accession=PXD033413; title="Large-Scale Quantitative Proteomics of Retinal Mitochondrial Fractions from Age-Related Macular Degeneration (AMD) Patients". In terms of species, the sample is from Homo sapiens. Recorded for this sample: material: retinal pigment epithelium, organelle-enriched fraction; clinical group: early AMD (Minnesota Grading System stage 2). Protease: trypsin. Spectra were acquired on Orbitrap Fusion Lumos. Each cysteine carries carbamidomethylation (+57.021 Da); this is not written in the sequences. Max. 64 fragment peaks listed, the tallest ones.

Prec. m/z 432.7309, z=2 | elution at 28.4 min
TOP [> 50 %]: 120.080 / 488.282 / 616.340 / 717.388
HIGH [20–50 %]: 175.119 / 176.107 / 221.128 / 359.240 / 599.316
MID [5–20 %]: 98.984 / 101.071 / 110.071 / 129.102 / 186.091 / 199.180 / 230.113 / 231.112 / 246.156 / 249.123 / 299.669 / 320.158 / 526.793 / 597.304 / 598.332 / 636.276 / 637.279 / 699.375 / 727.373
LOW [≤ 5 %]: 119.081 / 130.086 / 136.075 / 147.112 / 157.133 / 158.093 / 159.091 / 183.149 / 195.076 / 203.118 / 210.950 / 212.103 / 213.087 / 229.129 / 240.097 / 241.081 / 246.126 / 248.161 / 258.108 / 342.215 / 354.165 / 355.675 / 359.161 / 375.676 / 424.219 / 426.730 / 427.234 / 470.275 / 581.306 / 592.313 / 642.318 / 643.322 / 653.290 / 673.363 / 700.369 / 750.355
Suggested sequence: FTQELAR
Certainty: 0.99
Molecular formula: C38H61N11O12
Monoisotopic mass: 863.4501 Da
Precursor error: -3.3 ppm
Share of listed intensity explained: 70%
Protein match: Retinol dehydrogenase 11 (RDH11, Q8TC12)
Location: 212-218
Taxon: Homo sapiens
Stretches of unproven order: none
Peak assignments:
175.119	y1
246.156	y2
359.240	y3
488.282	y4
616.340	y5
717.388	y6
249.123	b2
158.093	y1-NH3
229.129	y2-NH3
342.215	y3-NH3
470.275	y4-H2O
598.332	y5-H2O
599.316	y5-NH3
299.669	y5-H2O²⁺
699.375	y6-H2O
231.112	b2-H2O
221.128	a2
424.219	precursor-NH3²⁺
212.103	TQ-H2O internal
230.113	TQ internal
240.097	QE-H2O internal
258.108	QE internal
101.071	imm(Q)
120.080	imm(F)